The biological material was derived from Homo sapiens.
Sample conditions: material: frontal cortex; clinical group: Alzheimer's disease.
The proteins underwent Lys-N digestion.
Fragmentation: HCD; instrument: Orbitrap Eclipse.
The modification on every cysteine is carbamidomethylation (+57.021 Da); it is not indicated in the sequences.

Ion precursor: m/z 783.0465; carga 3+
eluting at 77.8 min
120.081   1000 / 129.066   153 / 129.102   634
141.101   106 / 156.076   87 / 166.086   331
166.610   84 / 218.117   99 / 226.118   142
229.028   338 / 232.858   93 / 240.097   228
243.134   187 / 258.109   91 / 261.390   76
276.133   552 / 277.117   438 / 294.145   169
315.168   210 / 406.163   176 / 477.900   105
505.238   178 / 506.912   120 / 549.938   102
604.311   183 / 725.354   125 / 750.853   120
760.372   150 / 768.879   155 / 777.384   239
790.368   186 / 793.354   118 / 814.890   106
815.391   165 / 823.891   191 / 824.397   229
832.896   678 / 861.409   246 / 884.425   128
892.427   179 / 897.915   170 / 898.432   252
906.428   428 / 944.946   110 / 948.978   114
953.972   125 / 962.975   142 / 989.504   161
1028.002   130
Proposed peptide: KGFGDVGEAKGGSTTGSQFLEQF, near certain
Elemental formula: C103H155N27O36
Precursor error: +2.1 ppm
Share of listed intensity explained: 61%
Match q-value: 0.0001
Protein's organism: Homo sapiens
Neutral mass: 2346.118 Da
Order not shown by the fragments: K1-D5, G7-E8, G11-G16, S17-Q18
Fragment matches: 166.086 -> y1, 294.145 -> y2, 898.432 -> y7, 505.238 -> b5, 604.311 -> b6, 790.368 -> b8, 861.409 -> b9, 989.504 -> b10, 725.354 -> b16²⁺, 832.896 -> b18²⁺, 906.428 -> b19²⁺, 962.975 -> b20²⁺, 276.133 -> y2-H2O, 277.117 -> y2-NH3, 406.163 -> y3-NH3, 823.891 -> b18-H2O²⁺, 897.915 -> b19-NH3²⁺, 953.972 -> b20-H2O²⁺, 240.097 -> EQ-H2O internal, 243.134 -> LE internal, 258.109 -> EQ internal, 120.081 -> immonium F, 824.397 -> b18-H2O²⁺ 13C